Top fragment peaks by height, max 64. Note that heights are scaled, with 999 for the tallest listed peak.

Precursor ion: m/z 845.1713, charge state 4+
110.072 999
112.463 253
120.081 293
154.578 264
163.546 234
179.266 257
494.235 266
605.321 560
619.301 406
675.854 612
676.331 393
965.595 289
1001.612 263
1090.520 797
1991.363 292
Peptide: [+304.2071]-ANDHQGFYLLNSIIEHMPPESVDQYR
Posterior probability: 0.60
Competing matches: none in contention
Observed mass: 3376.656 Da
Fragment matches:
110.072 999 imm. H
112.463 253 none
120.081 293 imm. F
154.578 264 none
163.546 234 none
179.266 257 none
494.235 266 none
605.321 560 b3
619.301 406 b8^2
675.854 612 b9^2
676.331 393 none
965.595 289 none
1001.612 263 none
1090.520 797 y9
1991.363 292 none

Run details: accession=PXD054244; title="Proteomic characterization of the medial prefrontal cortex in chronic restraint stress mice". The biological material was derived from Mus musculus. Recorded for this sample: material: medial prefrontal cortex. Peptides were generated by digestion with trypsin. These spectra were measured on Orbitrap Fusion Lumos.